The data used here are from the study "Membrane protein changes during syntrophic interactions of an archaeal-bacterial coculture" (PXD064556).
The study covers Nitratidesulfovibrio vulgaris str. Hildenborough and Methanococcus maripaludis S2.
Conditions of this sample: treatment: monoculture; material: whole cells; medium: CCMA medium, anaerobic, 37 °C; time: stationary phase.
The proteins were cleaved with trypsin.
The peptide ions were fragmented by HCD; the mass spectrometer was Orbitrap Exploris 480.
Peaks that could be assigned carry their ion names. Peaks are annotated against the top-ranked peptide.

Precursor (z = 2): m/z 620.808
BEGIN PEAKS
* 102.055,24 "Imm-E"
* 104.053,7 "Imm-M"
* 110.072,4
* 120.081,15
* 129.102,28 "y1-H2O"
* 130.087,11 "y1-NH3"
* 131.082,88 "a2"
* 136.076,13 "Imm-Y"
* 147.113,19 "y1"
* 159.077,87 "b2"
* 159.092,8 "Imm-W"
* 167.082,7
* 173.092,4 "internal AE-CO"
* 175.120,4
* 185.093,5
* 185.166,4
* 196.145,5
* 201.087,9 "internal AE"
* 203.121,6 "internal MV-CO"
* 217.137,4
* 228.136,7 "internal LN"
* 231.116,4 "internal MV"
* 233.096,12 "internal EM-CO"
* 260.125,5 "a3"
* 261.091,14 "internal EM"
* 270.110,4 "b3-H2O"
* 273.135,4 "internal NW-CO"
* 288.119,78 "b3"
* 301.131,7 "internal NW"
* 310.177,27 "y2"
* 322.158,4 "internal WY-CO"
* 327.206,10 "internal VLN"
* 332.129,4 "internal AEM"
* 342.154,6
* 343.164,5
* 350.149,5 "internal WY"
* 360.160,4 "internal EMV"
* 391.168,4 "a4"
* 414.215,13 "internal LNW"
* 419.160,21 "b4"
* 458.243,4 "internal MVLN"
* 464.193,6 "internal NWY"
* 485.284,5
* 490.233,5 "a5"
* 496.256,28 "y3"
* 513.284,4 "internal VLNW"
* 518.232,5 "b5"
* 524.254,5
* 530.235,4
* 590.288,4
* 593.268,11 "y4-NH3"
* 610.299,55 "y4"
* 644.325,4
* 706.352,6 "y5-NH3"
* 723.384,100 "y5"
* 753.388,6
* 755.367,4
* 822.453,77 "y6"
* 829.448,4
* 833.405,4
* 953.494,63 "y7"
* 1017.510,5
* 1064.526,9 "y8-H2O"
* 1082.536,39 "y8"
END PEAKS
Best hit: SAEMVLNWYK
Probability correct: 99%
Not ruled out: n/a
PTMs: none
Calculated monoisotopic mass: 1239.5958 Da
Explained intensity: 90%
Source protein: Flavoprotein related protein (MMP1167, Q6LY26)
Protein positions: 41-50